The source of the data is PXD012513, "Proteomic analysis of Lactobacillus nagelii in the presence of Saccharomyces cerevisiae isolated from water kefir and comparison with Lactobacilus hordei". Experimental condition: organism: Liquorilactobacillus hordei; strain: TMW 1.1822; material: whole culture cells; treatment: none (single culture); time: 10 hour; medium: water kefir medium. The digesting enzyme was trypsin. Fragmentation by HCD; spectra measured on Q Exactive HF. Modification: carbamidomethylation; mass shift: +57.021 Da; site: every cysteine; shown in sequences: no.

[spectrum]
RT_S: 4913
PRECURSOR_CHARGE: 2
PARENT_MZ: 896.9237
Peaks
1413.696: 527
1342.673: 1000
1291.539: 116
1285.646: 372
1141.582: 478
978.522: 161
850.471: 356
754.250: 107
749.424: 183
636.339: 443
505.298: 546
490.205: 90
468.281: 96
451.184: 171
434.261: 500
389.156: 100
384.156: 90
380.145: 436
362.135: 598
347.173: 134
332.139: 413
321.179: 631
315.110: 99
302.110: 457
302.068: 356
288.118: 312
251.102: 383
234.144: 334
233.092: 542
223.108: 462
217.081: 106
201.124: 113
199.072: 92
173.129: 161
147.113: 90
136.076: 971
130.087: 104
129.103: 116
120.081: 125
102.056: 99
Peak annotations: y1 +K 147.113; y2 +S 234.144; y3 +S 321.179; y4 +L 434.261; y5 +A 505.298; y6 +M 636.339; y7 +L 749.424; y8 +T 850.471; y9 +Q 978.522; y10 +Y 1141.582; y12 +GS 1285.646; y13 +G 1342.673; y14 +A 1413.696; b2 +YS 251.102; b3 +E 380.145; b4 +A 451.184; y1-H2O 129.103; y1-NH3 130.087; b2-H2O 233.092; b3-H2O 362.135; a2 223.108; int LS-CO 173.129; int SE-H2O 199.072; int LS 201.124; int SE 217.081; int SEA 288.118; E immonium 102.056; Y immonium 136.076
First choice: YSEAGGSYQTLMALSSK
Posterior probability: 0.99
Alternative assignments: -
Mods: none
Error: -1.2 ppm
Explained intensity: 82%
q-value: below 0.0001
From protein: Lipoprotein (BSQ49_02450, A0A3Q8C8S1)
Precursor neutral mass: 1791.833 Da